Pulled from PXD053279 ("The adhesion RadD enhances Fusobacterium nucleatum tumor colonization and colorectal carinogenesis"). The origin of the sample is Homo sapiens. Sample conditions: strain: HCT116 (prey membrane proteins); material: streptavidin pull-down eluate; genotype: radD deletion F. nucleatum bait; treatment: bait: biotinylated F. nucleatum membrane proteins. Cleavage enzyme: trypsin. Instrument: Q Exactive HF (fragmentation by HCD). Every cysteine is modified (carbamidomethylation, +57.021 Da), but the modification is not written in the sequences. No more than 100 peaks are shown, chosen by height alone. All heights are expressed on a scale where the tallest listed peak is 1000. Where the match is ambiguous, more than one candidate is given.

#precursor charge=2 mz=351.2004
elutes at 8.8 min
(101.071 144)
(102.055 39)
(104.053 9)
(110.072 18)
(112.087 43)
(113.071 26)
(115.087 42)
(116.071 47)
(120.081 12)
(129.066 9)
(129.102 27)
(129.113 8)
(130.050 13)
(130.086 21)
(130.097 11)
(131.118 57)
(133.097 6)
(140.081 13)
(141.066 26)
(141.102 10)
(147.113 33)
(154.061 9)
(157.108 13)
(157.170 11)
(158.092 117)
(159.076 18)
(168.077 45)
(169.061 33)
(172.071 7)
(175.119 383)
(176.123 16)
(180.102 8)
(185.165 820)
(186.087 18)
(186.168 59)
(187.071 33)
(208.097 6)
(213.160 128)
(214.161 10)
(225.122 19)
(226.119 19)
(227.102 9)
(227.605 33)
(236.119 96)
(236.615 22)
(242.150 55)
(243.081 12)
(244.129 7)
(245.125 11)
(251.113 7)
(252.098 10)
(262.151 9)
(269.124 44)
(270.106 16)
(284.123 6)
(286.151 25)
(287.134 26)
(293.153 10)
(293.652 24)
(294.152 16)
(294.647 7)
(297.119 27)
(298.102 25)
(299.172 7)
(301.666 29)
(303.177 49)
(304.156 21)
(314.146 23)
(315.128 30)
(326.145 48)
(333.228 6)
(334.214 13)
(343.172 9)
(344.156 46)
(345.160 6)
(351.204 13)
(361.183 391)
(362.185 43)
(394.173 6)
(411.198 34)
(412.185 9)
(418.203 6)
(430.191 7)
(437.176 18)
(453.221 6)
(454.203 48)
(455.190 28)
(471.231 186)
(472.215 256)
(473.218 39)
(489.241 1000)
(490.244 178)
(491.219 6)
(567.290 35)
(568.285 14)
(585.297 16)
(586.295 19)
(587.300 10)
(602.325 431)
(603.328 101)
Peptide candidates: {"VIAGGER": "95%"}
Monoisotopic mass: 700.3868 Da
Precursor mass error: -0.8 ppm
Matched intensity: 81%
Bond coverage: 5 of 6
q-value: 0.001
Source protein: Leucine rich adaptor protein 1 (LURAP1, Q96LR2)
Species: Homo sapiens
Observed mass: 700.386 Da
Order not shown by the fragments: G5-E6
Peak assignments:
101.071  AG-CO internal
102.055  immonium E
112.087  immonium R-NH3
129.066  AG internal
129.113  immonium R
157.108  y1-H2O
158.092  y1-NH3
159.076  GE-CO internal
169.061  GE-H2O internal
175.119  y1
176.123  y1 M+1
185.165  a2
186.087  AGG internal
186.168  a2 M+1
187.071  GE internal
213.160  b2
214.161  b2 M+1
236.119  y5-H2O²⁺
242.150  IAG internal
245.125  y5²⁺
286.151  y2-H2O
287.134  y2-NH3
293.153  y6-NH3²⁺
299.172  IAGG internal
301.666  y6²⁺
315.128  AGGE internal
343.172  y3-H2O
344.156  y3-NH3
345.160  y3-NH3 M+1
361.183  y3
362.185  y3 M+1
418.203  y4
471.231  y5-H2O
472.215  y5-NH3
473.218  y5-NH3 M+1
489.241  y5
490.244  y5 M+1
585.297  y6-NH3
602.325  y6
603.328  y6 M+1